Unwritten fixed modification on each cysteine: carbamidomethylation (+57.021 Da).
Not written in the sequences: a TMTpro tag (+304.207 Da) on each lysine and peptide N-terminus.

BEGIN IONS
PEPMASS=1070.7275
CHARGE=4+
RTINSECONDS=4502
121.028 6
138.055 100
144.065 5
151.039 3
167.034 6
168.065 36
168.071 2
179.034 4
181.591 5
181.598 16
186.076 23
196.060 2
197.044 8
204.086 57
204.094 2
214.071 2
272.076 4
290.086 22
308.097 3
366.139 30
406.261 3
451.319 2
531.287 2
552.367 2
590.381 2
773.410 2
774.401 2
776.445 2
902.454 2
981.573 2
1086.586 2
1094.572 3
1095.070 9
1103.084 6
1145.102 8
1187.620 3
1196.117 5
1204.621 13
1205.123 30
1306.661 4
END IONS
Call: TLAGEN(+2074.71)QTALEIEELNR (confidence 90%)
Modified residues: an N-glycan of composition HexNAc4Hex4NeuGc2 on N6
Molecular formula: C165[13C]7H284N30[15N]2O92
Theoretical neutral mass: 4278.8704 Da
Intensity explained: 78%
Cleavages seen: 7 of 16
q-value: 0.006
Organism: Mus musculus
Observed mass: 4278.881 Da
Residues the ladder does not order: L2-A3, G4-E5, N6-Q7, T8-L10, I12-E13, E14-R17
Identified fragments: 138.055 = HexNAc fragment oxonium, 144.065 = HexNAc fragment oxonium, 168.065 = HexNAc-2H2O oxonium, 186.076 = HexNAc-H2O oxonium, 204.086 = HexNAc oxonium, 290.086 = NeuGc-H2O oxonium, 308.097 = NeuGc oxonium, 366.139 = HexHexNAc oxonium, 406.261 = b1, 531.287 = y4, 590.381 = b3, 773.410 = y6, 776.445 = b5, 902.454 = y7, 1103.084 = Y0 2+, 1187.620 = y10, 1204.621 = Y1 2+, 1205.123 = Y1 2+ M+1

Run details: The specimen is from Mus musculus. Sample conditions: strain: Collaborative Cross strains (mixed in multiplex); material: heart; treatment: fasted 6 hours; extract: Fe-NTA phosphopeptide enrichment; multiplexed samples: male and female mice of 58 Collaborative Cross strains plus pooled reference. The protein sample was treated with trypsin for digestion. The spectra were recorded with HCD fragmentation.